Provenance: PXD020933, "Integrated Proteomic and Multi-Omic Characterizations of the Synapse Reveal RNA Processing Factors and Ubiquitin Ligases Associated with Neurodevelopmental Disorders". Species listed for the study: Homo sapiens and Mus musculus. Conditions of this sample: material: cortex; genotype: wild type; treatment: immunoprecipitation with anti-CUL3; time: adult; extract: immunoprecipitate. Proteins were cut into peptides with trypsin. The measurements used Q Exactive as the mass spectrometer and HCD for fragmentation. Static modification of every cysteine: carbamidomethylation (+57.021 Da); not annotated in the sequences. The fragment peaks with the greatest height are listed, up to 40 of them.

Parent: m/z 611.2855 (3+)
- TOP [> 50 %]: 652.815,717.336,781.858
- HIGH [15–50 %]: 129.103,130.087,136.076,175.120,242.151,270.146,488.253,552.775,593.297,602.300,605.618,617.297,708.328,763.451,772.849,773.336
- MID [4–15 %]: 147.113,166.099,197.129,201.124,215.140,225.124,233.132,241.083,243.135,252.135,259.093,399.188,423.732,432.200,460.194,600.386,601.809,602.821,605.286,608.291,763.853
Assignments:
175.120,y1
215.140,internal LE-CO
225.124,internal LE-H2O
241.083,internal EE-H2O
242.151,a2
243.135,internal LE
252.135,b2-H2O
259.093,internal EE
270.146,b2
399.188,b3
423.732,y8(2+)
488.253,y9(2+)
552.775,y10(2+)
605.286,prec-H2O(3+)
605.618,prec-NH3(3+)
608.291,y11-H2O(2+)
617.297,y11(2+)
652.815,y12(2+)
708.328,y13-H2O(2+)
717.336,y13(2+)
772.849,y14-H2O(2+)
781.858,y14(2+)
First choice: [+27.9949]-QLEEAEEEATRANASR
Match probability: 85%
Close rivals: something unlisted [15%]
PTMs: formylation on the N-terminus
Monoisotopic mass: 1830.8344 Da
Mass error: +0.1 ppm
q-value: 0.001
Residues the ladder does not order: Q1-L2, A9-S15